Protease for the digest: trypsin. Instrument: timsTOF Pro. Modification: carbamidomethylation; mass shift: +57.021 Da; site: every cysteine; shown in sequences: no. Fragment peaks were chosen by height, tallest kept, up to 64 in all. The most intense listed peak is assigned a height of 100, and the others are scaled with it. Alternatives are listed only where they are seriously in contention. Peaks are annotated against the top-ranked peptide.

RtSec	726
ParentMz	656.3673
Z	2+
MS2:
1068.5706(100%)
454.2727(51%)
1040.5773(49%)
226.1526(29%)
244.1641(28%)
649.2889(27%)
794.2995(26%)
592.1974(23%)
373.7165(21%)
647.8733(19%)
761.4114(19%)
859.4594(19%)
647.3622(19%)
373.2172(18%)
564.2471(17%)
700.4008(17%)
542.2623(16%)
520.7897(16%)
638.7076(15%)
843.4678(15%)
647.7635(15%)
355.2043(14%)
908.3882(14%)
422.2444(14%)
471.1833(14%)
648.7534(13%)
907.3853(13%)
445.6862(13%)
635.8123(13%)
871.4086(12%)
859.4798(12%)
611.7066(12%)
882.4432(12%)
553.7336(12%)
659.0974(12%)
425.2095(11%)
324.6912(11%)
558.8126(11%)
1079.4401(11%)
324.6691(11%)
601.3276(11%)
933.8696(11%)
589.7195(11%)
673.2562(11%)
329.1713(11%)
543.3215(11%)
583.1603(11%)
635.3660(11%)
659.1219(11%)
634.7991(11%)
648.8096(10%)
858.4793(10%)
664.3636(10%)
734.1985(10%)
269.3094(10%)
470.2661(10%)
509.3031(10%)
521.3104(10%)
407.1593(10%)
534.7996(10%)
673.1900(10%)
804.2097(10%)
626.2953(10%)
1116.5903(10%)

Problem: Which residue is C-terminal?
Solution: K = lysine.

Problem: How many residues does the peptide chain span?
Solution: It contains 12 residues.

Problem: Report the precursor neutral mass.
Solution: Neutral mass = 2 × (m/z − 1.00728) = 1310.720 Da.

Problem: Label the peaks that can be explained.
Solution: 244.1641 -> y2 +PK, 470.2661 -> y4 +PE, 664.3636 -> y6 +PP, 761.4114 -> y7 +P, 858.4793 -> y8 +P, 454.2727 -> b4, 324.6912 -> b6 2+ +PP, 373.2172 -> b7 2+ +P, 1068.5706 -> b10 +PPE, 534.7996 -> b10 2+, 226.1526 -> y2-H2O, 355.2043 -> y3-H2O, 1040.5773 -> a10, 647.3622 -> precursor-H2O 2+

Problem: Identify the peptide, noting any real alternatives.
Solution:
1. PVTRPPPPPEPK | confident, 99%

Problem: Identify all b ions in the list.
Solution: b4, b6, b7 and b10.

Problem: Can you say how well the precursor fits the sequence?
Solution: The expected m/z is 656.3746, making the error -11.1 ppm.

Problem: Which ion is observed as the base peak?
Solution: At m/z 1068.5706 the ion is b10, which denotes the first 10 residues (PVTRPPPPPE), charge 1+.

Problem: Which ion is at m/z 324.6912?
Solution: m/z 324.6912, ion b6 2+, the first 6 residues (PVTRPP), charge 2+.